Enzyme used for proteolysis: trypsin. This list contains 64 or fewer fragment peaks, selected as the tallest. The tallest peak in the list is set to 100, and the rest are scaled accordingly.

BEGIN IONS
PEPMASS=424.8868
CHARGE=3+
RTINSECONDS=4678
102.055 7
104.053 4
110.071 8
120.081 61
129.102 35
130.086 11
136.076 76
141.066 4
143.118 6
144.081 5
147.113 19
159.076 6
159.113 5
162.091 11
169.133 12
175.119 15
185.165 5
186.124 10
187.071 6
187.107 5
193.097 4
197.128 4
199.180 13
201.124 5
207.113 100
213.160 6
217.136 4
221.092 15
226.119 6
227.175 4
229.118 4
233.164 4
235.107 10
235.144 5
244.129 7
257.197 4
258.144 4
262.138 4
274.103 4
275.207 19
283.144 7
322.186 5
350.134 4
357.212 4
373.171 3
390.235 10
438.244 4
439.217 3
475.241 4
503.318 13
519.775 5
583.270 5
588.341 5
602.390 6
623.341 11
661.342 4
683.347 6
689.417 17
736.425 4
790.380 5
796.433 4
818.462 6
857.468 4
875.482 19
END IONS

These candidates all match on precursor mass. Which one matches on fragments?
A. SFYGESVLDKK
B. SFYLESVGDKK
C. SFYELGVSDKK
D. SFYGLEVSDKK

A, SFYGESVLDKK.

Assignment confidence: almost certain, 99%
Fragment matches: 102.055 imm. E, 120.081 imm. F, 129.102 y1-H2O, 130.086 y1-NH3, 136.076 imm. Y, 147.113 y1, 159.076 GE-CO internal, 185.165 VL-CO internal, 187.071 GE internal, 187.107 y3-NH3²⁺, 193.097 YG-CO internal, 201.124 LD-CO internal, 207.113 a2, 213.160 VL internal, 221.092 YG internal, 229.118 LD internal, 235.107 b2, 244.129 DK internal, 257.197 y2-H2O, 274.103 GES internal, 275.207 y2, 350.134 YGE internal, 357.212 LDK internal, 373.171 GESV internal, 390.235 y3, 438.244 y8²⁺, 503.318 y4, 519.775 y9²⁺, 602.390 y5, 689.417 y6, 818.462 y7, 857.468 y8-H2O, 875.482 y8